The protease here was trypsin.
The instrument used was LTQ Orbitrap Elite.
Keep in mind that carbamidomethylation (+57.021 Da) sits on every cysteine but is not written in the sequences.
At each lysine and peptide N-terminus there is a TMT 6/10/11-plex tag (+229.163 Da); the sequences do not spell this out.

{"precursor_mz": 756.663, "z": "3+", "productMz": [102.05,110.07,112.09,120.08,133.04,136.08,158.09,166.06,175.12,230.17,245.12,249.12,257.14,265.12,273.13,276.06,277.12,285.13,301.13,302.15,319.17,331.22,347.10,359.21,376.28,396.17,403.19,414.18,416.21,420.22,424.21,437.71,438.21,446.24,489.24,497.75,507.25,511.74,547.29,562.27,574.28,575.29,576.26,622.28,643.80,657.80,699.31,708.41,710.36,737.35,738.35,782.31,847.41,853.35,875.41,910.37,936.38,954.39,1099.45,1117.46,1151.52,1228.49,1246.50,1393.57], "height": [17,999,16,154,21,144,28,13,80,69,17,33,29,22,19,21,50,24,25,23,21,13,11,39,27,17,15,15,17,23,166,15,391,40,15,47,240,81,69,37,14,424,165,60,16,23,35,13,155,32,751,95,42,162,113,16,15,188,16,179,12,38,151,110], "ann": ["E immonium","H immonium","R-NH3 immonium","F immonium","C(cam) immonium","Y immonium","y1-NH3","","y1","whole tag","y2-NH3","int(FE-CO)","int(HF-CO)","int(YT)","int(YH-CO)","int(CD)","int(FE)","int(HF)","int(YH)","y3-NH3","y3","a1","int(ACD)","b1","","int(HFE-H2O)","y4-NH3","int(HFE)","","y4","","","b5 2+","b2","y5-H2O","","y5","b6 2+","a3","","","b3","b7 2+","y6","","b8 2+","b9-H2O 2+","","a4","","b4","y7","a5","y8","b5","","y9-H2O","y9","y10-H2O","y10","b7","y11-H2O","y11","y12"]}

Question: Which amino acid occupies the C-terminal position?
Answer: Arginine [R].

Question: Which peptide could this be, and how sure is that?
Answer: {"ESEYHFEYTACDSTGSR": "secure"}

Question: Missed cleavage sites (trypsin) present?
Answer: No missed sites.

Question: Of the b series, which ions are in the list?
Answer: b1, b2, b3, b4, b5, b6, b7 and b8.